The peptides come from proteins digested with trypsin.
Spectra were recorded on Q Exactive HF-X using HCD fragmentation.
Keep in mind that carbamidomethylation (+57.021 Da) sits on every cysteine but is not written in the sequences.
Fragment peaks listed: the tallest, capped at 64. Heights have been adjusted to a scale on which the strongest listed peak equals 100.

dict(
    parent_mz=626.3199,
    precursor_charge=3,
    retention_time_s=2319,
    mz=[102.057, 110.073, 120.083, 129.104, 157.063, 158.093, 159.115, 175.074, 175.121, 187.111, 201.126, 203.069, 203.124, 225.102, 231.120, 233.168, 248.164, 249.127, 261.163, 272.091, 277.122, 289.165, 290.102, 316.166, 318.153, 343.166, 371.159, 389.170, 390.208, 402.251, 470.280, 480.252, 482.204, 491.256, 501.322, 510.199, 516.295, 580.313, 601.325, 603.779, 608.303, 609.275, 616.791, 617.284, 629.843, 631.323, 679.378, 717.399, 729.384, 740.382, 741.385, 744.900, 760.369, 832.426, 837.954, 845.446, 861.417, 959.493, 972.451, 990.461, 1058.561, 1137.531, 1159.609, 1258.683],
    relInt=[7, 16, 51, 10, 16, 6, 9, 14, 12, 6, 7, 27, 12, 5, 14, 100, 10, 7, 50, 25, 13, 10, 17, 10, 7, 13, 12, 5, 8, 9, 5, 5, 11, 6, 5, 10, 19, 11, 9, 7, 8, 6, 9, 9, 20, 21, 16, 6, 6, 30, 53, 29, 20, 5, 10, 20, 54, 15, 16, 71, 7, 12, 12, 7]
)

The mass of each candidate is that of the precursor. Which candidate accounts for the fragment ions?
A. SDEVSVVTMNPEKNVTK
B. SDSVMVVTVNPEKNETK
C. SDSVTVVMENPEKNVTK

B, sequence SDSVMVVTVNPEKNETK. Matches among the b and y ions: 4 for A, 16 for B and 7 for C.

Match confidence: 90%
Ion assignments: E immonium at 102.057, y1-H2O at 129.104, a2 at 175.074, b2 at 203.069, y2 at 248.164, b3-H2O at 272.091, b3 at 290.102, int. SVM at 318.153, b4-H2O at 371.159, b4 at 389.170, y8^2 at 480.252, y4 at 491.256, y10^2 at 580.313, y11^2 at 629.843, y12^2 at 679.378, y13^2 at 744.900, y15^2 at 837.954, y7 at 845.446, y8 at 959.493, y9 at 1058.561, y10 at 1159.609, y11 at 1258.683
Probable second peptide in the scan: LFETEDNLNR, charge 2, m/z 625.81; its peaks: y1 at 175.121, b2 at 261.163, y2 at 289.165, b3 at 390.208, y3 at 402.251, y4 at 516.295, y5 at 631.323, y6 at 760.369, y7 at 861.417, y8 at 990.461, y9 at 1137.531